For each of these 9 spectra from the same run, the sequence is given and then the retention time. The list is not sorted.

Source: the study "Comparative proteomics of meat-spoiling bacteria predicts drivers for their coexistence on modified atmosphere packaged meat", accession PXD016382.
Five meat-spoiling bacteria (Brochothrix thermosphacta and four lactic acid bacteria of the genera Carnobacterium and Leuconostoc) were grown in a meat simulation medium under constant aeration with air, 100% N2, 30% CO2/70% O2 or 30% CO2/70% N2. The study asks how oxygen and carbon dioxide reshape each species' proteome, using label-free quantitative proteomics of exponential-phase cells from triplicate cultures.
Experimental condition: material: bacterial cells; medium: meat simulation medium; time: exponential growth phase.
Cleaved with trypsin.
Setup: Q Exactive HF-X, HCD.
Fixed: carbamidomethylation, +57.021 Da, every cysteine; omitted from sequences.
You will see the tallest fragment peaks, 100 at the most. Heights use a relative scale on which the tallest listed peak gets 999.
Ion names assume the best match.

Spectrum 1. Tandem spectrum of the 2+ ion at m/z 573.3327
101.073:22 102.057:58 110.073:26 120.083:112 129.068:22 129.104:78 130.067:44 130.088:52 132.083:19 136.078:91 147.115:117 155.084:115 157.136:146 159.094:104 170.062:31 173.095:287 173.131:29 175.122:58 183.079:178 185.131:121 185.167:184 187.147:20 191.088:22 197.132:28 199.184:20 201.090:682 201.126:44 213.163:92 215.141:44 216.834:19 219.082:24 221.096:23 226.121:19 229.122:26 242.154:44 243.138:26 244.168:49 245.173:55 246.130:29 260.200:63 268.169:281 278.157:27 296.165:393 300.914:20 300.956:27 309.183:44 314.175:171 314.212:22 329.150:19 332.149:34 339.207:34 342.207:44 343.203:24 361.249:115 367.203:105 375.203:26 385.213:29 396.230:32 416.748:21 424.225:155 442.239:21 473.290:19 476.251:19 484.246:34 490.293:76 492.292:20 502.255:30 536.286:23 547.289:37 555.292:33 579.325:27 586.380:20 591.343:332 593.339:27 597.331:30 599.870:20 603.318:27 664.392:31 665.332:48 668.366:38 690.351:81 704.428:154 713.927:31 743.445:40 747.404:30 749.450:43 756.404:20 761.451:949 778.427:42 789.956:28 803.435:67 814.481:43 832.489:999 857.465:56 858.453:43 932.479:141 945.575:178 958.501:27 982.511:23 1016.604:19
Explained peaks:
- internal AG-CO, 101.073
- a1, 102.057
- internal AG, 129.068
- y1-H2O, 129.104
- y1-NH3, 130.088
- y1, 147.115
- internal AI-CO, 157.136
- a2, 173.095
- b2-H2O, 183.079
- internal AI, 185.131
- internal LT-CO, 187.147
- internal LT-H2O, 197.132
- b2, 201.090
- internal LT, 215.141
- internal IAG, 242.154
- y2, 260.200
- b3-H2O, 296.165
- b3, 314.175
- internal TET, 332.149
- internal AGLT, 343.203
- y3, 361.249
- b4-H2O, 367.203
- b4, 385.213
- y8++, 416.748
- b5-H2O, 424.225
- b5, 442.239
- y9++, 473.290
- y4, 490.293
- y5, 591.343
- y6, 704.428
- y7-H2O, 743.445
- y7, 761.451
- y8-H2O, 814.481
- y8, 832.489
- y9, 945.575
- y10, 1016.604
Sequences that fit: {"EAIAGLTETLK": "very high, 99%"}
Looks chimeric with: VIELSIDEAR (2+), giving y1 175.122, b2 213.163, b3 342.207, y3 375.203, y5 603.318, y6 690.351, y7 803.435, y8 932.479
RT: 46.7 min

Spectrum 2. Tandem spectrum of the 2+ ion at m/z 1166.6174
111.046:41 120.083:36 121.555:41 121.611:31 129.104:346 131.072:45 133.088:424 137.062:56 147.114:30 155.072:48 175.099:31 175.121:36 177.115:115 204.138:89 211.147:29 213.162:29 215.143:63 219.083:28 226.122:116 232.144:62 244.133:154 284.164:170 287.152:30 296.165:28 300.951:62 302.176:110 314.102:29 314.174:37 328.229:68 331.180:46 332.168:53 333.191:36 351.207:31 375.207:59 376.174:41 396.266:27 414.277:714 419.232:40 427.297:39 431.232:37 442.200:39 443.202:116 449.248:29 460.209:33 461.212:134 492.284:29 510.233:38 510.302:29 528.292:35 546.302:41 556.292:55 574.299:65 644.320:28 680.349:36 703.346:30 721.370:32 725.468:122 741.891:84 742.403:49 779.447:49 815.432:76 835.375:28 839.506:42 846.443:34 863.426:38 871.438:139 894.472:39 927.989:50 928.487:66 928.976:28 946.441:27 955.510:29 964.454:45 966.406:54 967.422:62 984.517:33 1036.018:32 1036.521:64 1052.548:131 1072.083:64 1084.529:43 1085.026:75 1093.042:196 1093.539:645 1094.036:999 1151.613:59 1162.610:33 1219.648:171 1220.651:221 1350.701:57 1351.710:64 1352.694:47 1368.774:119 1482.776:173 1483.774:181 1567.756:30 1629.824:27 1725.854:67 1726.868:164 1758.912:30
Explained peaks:
- Imm-F, 120.083
- y1-H2O, 129.104
- y1, 147.114
- y2, 204.138
- a2, 215.143
- internal TSL-H2O, 284.164
- b3-H2O, 296.165
- internal TSL, 302.176
- b3, 314.174
- internal IAM[Oxidation], 332.168
- y4-H2O, 396.266
- y4, 414.277
- b4-H2O, 443.202
- b4, 461.212
- b5-CH4SO, 510.302
- a5, 546.302
- b5-H2O, 556.292
- b5, 574.299
- b6-H2O, 703.346
- b6, 721.370
- y7, 725.468
- y14++, 742.403
- y8, 839.506
- y17-NH3++, 927.989
- y17-NH3++ M+1, 928.487
- b8-H2O, 946.441
- b8, 964.454
- y13, 1368.774
- y16, 1758.912
Sequences that fit: {"EIAM[Oxidation]IFQDPMTSLNPTIPIGK": "very high, 99%"}
RT: 62.0 min

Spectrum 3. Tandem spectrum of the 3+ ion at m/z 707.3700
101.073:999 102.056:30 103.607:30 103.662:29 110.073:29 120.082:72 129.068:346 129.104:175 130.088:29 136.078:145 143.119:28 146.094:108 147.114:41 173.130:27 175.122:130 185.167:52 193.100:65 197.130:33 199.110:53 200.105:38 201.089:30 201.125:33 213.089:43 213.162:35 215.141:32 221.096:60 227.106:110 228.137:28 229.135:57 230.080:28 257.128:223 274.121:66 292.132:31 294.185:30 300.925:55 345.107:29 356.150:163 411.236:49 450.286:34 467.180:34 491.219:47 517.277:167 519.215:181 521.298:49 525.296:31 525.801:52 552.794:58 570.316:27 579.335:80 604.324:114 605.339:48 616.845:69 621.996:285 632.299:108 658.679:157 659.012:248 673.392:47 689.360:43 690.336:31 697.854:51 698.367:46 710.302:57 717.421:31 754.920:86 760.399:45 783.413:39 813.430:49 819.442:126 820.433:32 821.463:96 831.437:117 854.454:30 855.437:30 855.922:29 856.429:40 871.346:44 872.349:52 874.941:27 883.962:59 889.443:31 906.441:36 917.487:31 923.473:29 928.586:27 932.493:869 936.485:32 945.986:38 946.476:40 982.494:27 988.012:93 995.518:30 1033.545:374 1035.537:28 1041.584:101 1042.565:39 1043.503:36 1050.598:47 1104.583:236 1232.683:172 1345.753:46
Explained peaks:
- a2, 101.073
- Imm-E, 102.056
- Imm-F, 120.082
- b2, 129.068
- Imm-Y, 136.078
- y1, 175.122
- internal PE-CO, 199.110
- internal AQ, 200.105
- internal PD, 213.089
- internal PE, 227.106
- a3, 229.135
- b3, 257.128
- internal PEE, 356.150
- y6++, 411.236
- y3, 450.286
- y8++, 517.277
- internal PEEY, 519.215
- y9++, 552.794
- y4, 579.335
- y10++, 616.845
- y15+++, 621.996
- internal PEEYI, 632.299
- y11++, 673.392
- b13-H2O++, 697.854
- y12++, 754.920
- internal PEEYIK, 760.399
- y13++, 819.442
- y6, 821.463
- y14++, 883.962
- y15++, 932.493
- y7, 936.485
- y16-NH3++, 988.012
- y8, 1033.545
- y9, 1104.583
- y10, 1232.683
- y11, 1345.753
Sequences that fit: {"GAQPEEYIKAPDLEEFKR": "very high, 99%"}
RT: 46.1 min

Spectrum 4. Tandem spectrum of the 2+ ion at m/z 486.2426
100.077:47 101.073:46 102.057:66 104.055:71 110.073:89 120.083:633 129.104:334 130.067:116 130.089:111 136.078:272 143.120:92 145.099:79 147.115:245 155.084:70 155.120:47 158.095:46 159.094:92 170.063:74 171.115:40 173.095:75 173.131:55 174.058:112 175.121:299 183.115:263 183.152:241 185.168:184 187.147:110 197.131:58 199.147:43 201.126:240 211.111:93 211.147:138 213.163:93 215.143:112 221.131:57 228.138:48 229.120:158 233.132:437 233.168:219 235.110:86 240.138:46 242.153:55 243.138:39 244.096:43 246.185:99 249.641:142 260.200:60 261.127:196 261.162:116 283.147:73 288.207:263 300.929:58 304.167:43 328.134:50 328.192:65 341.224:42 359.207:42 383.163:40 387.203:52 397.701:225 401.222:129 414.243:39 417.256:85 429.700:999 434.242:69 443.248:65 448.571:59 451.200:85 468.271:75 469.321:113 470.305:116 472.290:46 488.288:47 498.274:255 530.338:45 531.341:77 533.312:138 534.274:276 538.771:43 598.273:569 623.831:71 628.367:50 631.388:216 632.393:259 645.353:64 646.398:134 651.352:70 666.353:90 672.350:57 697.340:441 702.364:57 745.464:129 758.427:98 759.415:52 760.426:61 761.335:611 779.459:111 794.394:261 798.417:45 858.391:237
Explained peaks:
- Imm-E, 102.057
- Imm-M, 104.055
- Imm-F, 120.083
- Imm-Y, 136.078
- y1-NH3, 158.095
- y1, 175.121
- a2, 183.152
- b2, 211.147
- y2, 304.167
- y3-CH4SO, 387.203
- y6-CH4SO++, 397.701
- y6++, 429.700
- y3, 451.200
- y4-CH4SO, 534.274
- y4, 598.273
- y5-CH4SO, 697.340
- y5, 761.335
- y6-CH4SO, 794.394
- y6, 858.391
Sequences that fit: {"LPYFM[Oxidation]ER": "very high, 99%"}
RT: 42.4 min

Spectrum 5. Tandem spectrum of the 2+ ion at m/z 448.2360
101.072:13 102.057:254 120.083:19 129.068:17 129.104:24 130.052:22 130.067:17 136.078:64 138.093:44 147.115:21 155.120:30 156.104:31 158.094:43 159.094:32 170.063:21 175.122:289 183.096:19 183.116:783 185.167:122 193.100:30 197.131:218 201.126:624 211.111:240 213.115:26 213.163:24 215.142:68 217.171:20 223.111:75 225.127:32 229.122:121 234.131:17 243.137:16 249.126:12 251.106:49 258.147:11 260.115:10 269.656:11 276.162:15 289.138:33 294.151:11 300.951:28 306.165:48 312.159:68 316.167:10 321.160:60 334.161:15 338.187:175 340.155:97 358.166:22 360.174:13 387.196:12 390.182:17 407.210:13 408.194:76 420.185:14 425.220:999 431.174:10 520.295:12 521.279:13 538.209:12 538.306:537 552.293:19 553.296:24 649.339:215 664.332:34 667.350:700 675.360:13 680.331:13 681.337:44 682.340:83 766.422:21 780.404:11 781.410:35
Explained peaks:
- a1, 102.057
- Imm-Y, 136.078
- y1-NH3, 158.094
- y1, 175.122
- a2, 201.126
- b2-H2O, 211.111
- internal EI-CO, 215.142
- internal SY-CO, 223.111
- internal EI-H2O, 225.127
- b2, 229.122
- internal EI, 243.137
- internal SY, 251.106
- y4++, 269.656
- y2-NH3, 321.160
- y2, 338.187
- b3-H2O, 340.155
- b3, 358.166
- y3-H2O, 407.210
- y3-NH3, 408.194
- y3, 425.220
- y4-H2O, 520.295
- y4-NH3, 521.279
- y4, 538.306
- y5-H2O, 649.339
- y5, 667.350
- y6, 766.422
Sequences that fit: {"EVEISYR": "very high, 99%"}
RT: 35.2 min

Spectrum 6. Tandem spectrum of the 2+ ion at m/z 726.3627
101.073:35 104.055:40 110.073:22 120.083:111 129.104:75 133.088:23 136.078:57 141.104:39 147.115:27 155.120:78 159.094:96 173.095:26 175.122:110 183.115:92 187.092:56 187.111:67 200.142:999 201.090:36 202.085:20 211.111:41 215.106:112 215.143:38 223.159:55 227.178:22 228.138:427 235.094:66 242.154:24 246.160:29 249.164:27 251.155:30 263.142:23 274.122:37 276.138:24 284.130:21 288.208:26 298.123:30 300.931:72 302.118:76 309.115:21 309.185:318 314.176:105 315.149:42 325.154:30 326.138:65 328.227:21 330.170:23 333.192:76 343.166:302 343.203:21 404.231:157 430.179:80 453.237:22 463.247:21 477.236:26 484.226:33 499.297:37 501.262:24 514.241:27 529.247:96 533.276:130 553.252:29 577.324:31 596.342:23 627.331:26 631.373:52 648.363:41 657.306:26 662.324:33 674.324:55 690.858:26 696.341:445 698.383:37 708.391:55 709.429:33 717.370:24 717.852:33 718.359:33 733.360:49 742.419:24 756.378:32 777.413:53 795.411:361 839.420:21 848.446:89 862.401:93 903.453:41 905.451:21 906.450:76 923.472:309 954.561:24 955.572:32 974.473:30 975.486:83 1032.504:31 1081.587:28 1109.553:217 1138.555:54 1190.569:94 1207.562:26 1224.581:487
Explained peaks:
- Imm-Q, 101.073
- Imm-Y, 136.078
- Imm-W, 159.094
- internal EA-CO, 173.095
- y1, 175.122
- a2, 200.142
- internal EA, 201.090
- b2-NH3, 211.111
- b2, 228.138
- y2, 246.160
- internal VY, 263.142
- internal DW-CO, 274.122
- internal DW, 302.118
- internal WQ, 315.149
- b3-H2O, 325.154
- b3-NH3, 326.138
- y3, 333.192
- b3, 343.166
- y4, 404.231
- internal DWQ, 430.179
- y8-H2O++, 453.237
- b4, 529.247
- y5, 533.276
- b5, 657.306
- y6, 696.341
- precursor-NH3++, 717.852
- precursor-NH3++ M+1, 718.359
- b6, 756.378
- y7, 795.411
- y8-NH3, 906.450
- y8, 923.472
- y9, 1109.553
- y10-NH3, 1207.562
- y10, 1224.581
Sequences that fit: {"NIDWQVYEASAR": "very high, 99%"}
RT: 47.4 min

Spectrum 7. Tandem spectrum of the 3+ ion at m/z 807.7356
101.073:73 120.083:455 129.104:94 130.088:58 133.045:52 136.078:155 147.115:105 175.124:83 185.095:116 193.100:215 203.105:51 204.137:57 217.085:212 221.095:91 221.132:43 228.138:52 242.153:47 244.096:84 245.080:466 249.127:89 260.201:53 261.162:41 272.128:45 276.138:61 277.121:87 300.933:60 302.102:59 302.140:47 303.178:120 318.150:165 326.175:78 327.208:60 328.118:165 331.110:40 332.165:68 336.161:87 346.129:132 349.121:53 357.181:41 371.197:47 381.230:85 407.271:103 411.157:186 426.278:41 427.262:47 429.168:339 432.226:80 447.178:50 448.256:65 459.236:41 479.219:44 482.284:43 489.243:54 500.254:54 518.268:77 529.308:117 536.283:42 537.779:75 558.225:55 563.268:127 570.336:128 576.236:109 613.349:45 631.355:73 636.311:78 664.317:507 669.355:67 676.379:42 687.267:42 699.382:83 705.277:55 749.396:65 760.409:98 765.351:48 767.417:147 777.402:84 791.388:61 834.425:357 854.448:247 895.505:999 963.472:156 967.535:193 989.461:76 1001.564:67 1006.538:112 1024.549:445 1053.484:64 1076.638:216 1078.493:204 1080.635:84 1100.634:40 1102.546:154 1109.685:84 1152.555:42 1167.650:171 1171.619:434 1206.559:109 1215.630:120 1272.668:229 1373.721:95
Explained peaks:
- Imm-Q, 101.073
- Imm-F, 120.083
- Imm-Y, 136.078
- y1, 175.124
- a2, 193.100
- b2, 221.095
- internal DEG, 302.102
- y2, 303.178
- internal QDI, 357.181
- y3, 432.226
- y4, 563.268
- y5, 664.317
- y6, 777.402
- y7, 834.425
- y8, 963.472
- b8, 989.461
- y9, 1078.493
- b9, 1102.546
- y10, 1206.559
- b10, 1215.630
Sequences that fit: {"GYFQDIHQLLQDEGITMEQR": "very high, 99%"}
Looks chimeric with: STFLSLISGLDTPHK (2+), giving y1 147.115, b3 336.161, y3 381.230, b5 536.283, y7 767.417, y8 854.448, y9 967.535, y11 1167.650
RT: 60.2 min

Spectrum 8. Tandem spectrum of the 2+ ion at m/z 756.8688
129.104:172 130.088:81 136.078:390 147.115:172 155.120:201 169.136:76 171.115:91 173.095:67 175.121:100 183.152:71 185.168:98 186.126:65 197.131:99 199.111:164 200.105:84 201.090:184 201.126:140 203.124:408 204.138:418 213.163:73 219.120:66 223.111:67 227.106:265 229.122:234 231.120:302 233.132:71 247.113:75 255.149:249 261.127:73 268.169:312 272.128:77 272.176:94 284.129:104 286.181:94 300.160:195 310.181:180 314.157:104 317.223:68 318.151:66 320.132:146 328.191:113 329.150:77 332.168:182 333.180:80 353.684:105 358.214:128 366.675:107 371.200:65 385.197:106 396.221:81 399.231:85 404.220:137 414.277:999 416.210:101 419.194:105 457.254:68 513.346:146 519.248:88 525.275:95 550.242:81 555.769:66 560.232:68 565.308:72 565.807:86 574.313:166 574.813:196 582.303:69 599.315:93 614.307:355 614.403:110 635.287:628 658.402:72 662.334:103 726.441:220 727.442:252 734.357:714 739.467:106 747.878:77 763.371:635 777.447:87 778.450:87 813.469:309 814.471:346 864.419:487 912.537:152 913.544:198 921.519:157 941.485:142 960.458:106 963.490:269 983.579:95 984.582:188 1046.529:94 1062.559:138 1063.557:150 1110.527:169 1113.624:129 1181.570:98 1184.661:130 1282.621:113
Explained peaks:
- y1-H2O, 129.104
- y1-NH3, 130.088
- y1, 147.115
- y2-H2O, 186.126
- a2, 203.124
- y2, 204.138
- b2, 231.120
- b3-H2O, 314.157
- internal AM[Oxidation]V, 318.151
- internal TAM[Oxidation], 320.132
- b3, 332.168
- y3, 333.180
- b4-H2O, 385.197
- y4, 404.220
- y5, 519.248
- b5, 550.242
- y10++, 555.769
- y7, 763.371
- y8, 864.419
- y9, 963.490
- y10-CH4SO, 1046.529
- y10, 1110.527
- y11, 1181.570
- y12, 1282.621
Sequences that fit: {"VMTAM[Oxidation]VTPFDAEGK": "very high, 99%"}
Looks chimeric with: EVVAEAVSPAAAAAVR (2+), giving y1 175.121, b2 229.122, b3 328.191, b4 399.231, b6 599.315, y8 726.441, y9 813.469, y10 912.537, y11 983.579
RT: 44.1 min

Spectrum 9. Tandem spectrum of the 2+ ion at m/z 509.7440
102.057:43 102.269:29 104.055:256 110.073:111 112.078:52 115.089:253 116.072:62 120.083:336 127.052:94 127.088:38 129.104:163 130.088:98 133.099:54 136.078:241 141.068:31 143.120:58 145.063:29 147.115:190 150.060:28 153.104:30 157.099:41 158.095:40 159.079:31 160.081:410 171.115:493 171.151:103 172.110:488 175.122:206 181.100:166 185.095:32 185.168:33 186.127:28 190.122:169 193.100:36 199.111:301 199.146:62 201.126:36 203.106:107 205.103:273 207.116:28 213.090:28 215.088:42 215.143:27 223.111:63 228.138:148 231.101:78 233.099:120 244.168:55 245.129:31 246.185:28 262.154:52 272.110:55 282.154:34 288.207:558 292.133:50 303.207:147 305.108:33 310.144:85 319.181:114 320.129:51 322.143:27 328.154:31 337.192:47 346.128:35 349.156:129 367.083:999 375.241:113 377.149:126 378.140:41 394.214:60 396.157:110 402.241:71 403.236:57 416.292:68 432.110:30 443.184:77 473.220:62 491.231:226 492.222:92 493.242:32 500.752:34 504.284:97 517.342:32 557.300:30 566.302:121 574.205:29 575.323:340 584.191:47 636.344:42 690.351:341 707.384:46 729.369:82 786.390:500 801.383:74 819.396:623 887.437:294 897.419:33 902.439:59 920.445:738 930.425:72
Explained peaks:
- Imm-M, 104.055
- Imm-Y, 136.078
- y1-NH3, 158.095
- y1, 175.122
- a2, 205.103
- b2-H2O, 215.088
- b2, 233.099
- b3-H2O, 272.110
- y2, 288.207
- internal TGY, 322.143
- y3, 403.236
- y4, 566.302
- y5, 729.369
- y6, 786.390
- y7, 887.437
Sequences that fit: {"MTGYYDIR": "very high, 99%"}
RT: 39.4 min